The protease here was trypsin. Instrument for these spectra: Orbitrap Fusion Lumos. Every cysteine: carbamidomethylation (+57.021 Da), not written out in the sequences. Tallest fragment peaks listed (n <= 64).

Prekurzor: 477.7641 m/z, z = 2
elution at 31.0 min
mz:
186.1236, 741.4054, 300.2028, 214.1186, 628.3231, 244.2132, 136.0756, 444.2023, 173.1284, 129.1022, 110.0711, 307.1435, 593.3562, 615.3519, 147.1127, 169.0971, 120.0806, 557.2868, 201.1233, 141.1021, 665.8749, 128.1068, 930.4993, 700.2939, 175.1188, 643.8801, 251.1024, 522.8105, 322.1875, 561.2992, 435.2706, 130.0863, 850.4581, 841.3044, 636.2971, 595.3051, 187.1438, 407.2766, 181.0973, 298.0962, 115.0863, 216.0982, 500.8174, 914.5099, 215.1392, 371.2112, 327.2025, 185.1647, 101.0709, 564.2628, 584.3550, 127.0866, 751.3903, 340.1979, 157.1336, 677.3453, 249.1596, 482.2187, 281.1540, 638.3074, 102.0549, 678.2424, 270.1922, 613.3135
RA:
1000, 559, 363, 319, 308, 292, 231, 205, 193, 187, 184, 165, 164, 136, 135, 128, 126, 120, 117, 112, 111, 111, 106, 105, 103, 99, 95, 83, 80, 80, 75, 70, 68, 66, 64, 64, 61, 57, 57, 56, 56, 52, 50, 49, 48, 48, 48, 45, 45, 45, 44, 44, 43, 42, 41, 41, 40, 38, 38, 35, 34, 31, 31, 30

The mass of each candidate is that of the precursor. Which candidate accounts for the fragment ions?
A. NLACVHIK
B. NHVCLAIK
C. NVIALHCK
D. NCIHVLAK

Best fit: C
Matching the b and y ions to the spectrum gives 1 for A, 1 for B, 9 for C and 1 for D.

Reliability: confident
Peak assignments:
a(2)	186.1236
y(6)	741.4054
b(2)	214.1186
y(5)	628.3231
y(3)	444.2023
y(1)-18	129.1022
immonium H	110.0711
y(2)	307.1435
y(1)	147.1127
y(4)	557.2868
int ALH	322.1875
int IALH	435.2706
y(1)-17	130.0863
int HC	298.0962
y(6)(2+)	371.2112
b(3)	327.2025
int ALHC	482.2187